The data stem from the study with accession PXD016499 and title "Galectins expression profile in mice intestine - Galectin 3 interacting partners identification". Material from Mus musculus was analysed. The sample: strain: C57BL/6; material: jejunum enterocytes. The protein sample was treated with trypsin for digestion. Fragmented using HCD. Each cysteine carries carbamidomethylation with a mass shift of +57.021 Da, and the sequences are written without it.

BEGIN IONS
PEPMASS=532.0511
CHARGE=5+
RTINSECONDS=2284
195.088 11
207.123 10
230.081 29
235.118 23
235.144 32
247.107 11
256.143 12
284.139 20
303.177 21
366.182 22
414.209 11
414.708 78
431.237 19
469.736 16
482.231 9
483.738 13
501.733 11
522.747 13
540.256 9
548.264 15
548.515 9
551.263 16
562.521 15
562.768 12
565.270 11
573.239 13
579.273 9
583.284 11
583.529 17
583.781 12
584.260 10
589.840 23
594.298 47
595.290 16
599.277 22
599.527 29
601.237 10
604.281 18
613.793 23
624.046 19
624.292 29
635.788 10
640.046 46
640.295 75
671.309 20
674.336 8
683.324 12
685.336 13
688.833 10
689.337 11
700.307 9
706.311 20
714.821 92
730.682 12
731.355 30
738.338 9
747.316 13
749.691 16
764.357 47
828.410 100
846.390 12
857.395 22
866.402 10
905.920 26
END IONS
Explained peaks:
- 303.177: y3
- 431.237: y4
- 594.298: y5
- 731.355: y6
- 366.182: y6^2
- 828.410: y7
- 414.708: y7^2
- 540.256: y9^2
- 613.793: y10^2
- 671.309: y11^2
- 714.821: y12^2
- 764.357: y13^2
- 857.395: y14^2
- 905.920: y15^2
- 604.281: y15^3
- 730.682: y19^3
- 749.691: y20^3
- 846.390: b8
- 565.270: b10^2
- 414.209: y4-17
- 706.311: y12-17^2
- 235.144: a2
- 195.088: int(GH)
- 207.123: int(HP-28)
- 235.118: int(HP)
- 256.143: int(PW-28)
- 284.139: int(PW)
Assignment: VYM(ox)GHGGKPWVSDFNHPHYQAGR (99%)
Modifications: oxidation on M3
Theoretical neutral mass: 2655.2190 Da
Explained intensity: 56%
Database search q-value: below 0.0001
Protein's organism: Mus musculus
Neutral mass: 2655.219 Da
Residues the ladder does not order: V1-M3, H5-K8, N15-H16, A21-R23